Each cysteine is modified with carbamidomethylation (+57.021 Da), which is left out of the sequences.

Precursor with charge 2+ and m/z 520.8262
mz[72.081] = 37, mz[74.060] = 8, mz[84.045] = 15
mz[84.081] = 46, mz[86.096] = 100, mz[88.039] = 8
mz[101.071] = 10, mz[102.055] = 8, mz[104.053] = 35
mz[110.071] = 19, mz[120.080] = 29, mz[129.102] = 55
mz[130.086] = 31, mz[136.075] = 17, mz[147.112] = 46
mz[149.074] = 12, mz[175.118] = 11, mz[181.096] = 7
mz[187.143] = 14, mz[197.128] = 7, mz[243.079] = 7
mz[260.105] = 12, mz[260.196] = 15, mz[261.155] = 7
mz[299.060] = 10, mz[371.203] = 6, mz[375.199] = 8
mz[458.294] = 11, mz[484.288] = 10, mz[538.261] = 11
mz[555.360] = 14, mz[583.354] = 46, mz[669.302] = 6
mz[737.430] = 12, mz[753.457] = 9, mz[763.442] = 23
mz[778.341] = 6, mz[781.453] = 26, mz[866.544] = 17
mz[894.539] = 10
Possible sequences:
1. VRDIVPTLK [99%]
PTMs: none; Formula: C47H85N13O13; Calculated monoisotopic mass: 1039.6390 Da; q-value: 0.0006; From protein: 2-hydroxyacyl-CoA lyase 2 (MEDL_56214, A0A8S3UCU0); Order not fixed by the main ion series: V1-D3, P6-T7
Explained peaks:
- y(1), 147.11
- y(2), 260.20
- y(4), 458.29
- b(3), 371.20
- b(4), 484.29
- b(5), 583.35
- b(7), 781.45
- b(8), 894.54
- y(1)-H2O, 129.10
- y(1)-NH3, 130.09
- b(7)-H2O, 763.44
- a(5), 555.36
- a(7), 753.46
- a(8), 866.54
- internal VP, 197.13
- imm(V), 72.08
- imm(T), 74.06
- imm(K-NH3), 84.08
- imm(L/I), 86.10
- imm(D), 88.04

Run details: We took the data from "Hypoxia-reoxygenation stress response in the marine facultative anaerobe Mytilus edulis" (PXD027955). Source species: Mytilus edulis. Conditions of this sample: material: digestive gland mitochondria; extract: phosphoprotein enrichment; treatment: hypoxia-reoxygenation (10 min anoxia, 15 min reoxygenation). Enzymatic digestion was performed using trypsin. Instrument | Q Exactive.